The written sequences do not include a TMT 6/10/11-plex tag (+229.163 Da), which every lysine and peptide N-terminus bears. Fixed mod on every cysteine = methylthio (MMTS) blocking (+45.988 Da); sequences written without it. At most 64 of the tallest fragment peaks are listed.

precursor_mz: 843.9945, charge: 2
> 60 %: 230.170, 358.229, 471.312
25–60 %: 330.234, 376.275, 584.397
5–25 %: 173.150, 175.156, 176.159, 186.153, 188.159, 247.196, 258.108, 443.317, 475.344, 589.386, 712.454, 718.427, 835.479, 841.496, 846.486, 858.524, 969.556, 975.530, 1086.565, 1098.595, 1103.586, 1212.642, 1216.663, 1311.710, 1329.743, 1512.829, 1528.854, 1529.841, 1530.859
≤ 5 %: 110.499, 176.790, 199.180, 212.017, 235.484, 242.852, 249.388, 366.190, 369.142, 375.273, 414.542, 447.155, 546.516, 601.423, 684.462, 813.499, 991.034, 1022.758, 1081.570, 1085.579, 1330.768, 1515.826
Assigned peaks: intact tag = 230.17 | internal-QE = 258.11 | a1 = 330.23 | b1 = 358.23 | y1 = 376.28 | a2 = 443.32 | b2 = 471.31 | y2 = 475.34 | b3 = 584.40 | y3 = 589.39 | a4 = 684.46 | b4 = 712.45 | y4 = 718.43 | a5 = 813.50 | precursor-NH3²⁺ = 835.48 | b5 = 841.50 | y5 = 846.49 | b6 = 969.56 | y6 = 975.53 | b7-NH3 = 1081.57 | y7-H2O = 1085.58 | y7-NH3 = 1086.57 | b7 = 1098.60 | y7 = 1103.59 | b8 = 1212.64 | y8 = 1216.66 | b9 = 1311.71 | y9 = 1329.74
Possible identities:
#1 QLLQEQENVK | 99%
Chemical formula: C68[13C]8H129N17[15N]2O23 | Error: +1.6 ppm | Explained intensity: 79% | From protein: Desmoplakin (DSP, G1T4V7) | Residues: 1606-1615 | Species: Oryctolagus cuniculus | Observed mass: 1685.974 Da | Order not fixed by the main ion series: none

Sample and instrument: Species: Oryctolagus cuniculus. Sample details: strain: New Zealand White; material: left ventricular myocardium; tmt channels: daunorubicin-treated and saline control, 3 animals each. The protease here was trypsin. Instrument used: Q Exactive. Fragmentation used: HCD.